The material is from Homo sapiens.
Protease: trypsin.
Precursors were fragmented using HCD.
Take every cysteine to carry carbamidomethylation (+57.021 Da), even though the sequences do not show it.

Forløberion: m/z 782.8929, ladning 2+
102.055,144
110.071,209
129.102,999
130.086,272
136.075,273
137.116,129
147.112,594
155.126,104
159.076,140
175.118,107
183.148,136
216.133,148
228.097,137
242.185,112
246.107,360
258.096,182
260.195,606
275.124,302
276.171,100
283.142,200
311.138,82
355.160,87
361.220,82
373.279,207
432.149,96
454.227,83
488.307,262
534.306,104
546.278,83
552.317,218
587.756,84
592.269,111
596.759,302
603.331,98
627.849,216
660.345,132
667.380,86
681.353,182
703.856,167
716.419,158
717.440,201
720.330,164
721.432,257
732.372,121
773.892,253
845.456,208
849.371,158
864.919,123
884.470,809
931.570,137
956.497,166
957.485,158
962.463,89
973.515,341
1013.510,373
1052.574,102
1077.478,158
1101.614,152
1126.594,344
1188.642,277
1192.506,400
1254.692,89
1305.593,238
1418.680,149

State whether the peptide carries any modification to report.
The answer is no.

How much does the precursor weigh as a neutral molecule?
Result 1563.771 Da; calc: (m/z − 1.00728) × 2.

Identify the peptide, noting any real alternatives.
TGSMSKQELDDILK, 99%

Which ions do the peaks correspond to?
y1 +K	147.112
y2 +L	260.195
y3 +I	373.279
y4 +D	488.307
y5 +D	603.331
y6 +L	716.419
y7 +E	845.456
y8 +Q	973.515
y9 +K	1101.614
y10 +S	1188.642
y11(2+) +M	660.345
y12(2+) +S	703.856
y13(2+) +G	732.372
b2 +TG	159.076
b3 +S	246.107
b6 +MSK	592.269
b7 +Q	720.330
b8 +E	849.371
b9 +L	962.463
b10 +D	1077.478
b11 +D	1192.506
b11(2+)	596.759
b12 +I	1305.593
b13 +L	1418.680
y1-H2O	129.102
y1-NH3	130.086
y2-H2O	242.185
y8-NH3	956.497
b3-H2O	228.097
b11-H2O(2+)	587.756
precursor-H2O(2+)	773.892
SK internal	216.133
imm. E	102.055

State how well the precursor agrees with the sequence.
The calculated value is m/z 782.8980, and the resulting error is -6.5 ppm.

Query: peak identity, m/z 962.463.
The ion at m/z 962.463 is b9, corresponding to the first 9 residues (TGSMSKQEL), charge 1+.

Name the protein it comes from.
Chromodomain-helicase-DNA-binding protein 4 (CHD4, Q14839), residues 1207 to 1220.

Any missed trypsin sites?
Missed sites: 1, after K6.